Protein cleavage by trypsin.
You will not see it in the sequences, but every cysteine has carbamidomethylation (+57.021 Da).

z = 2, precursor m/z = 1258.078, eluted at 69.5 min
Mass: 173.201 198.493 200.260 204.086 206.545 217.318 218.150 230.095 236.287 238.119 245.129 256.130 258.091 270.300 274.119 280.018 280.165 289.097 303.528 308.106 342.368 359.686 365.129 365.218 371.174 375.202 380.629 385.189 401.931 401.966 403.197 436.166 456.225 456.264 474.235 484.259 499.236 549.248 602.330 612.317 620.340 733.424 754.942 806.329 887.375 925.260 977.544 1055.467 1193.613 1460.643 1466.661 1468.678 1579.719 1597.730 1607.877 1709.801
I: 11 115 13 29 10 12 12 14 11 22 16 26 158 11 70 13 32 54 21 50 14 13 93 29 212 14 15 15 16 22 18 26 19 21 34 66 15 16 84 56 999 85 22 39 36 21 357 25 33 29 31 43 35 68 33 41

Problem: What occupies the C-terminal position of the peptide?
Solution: Lysine, written K.

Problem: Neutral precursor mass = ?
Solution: Neutral mass = 2 × (m/z − 1.00728) = 2514.141 Da.

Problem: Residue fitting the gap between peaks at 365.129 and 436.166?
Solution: Gap of 71.037 observed, consistent with residue mass 71.037 for alanine (A).

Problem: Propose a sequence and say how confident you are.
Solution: FCGAPCLIQCDSEPFLPGTFAK, probability 99%

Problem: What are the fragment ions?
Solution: 218.150 = y2 | 365.218 = y3 | 620.340 = y6 | 733.424 = y7 | 977.544 = y9 | 1193.613 = y11 | 1468.678 = y13 | 308.106 = b2 | 365.129 = b3 | 436.166 = b4 | 806.329 = b7 | 602.330 = y6-H2O | 1579.719 = y14-NH3 | 230.095 = internal PC-CO | 238.119 = internal PGT-H2O | 245.129 = internal PF | 256.130 = internal PGT | 258.091 = internal PC | 289.097 = internal QC | 371.174 = internal PCL | 403.197 = internal PGTF | 474.235 = internal PGTFA | 484.259 = internal PCLI | 612.317 = internal PCLIQ

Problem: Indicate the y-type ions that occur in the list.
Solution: y2, y3, y6, y7, y9, y11 and y13.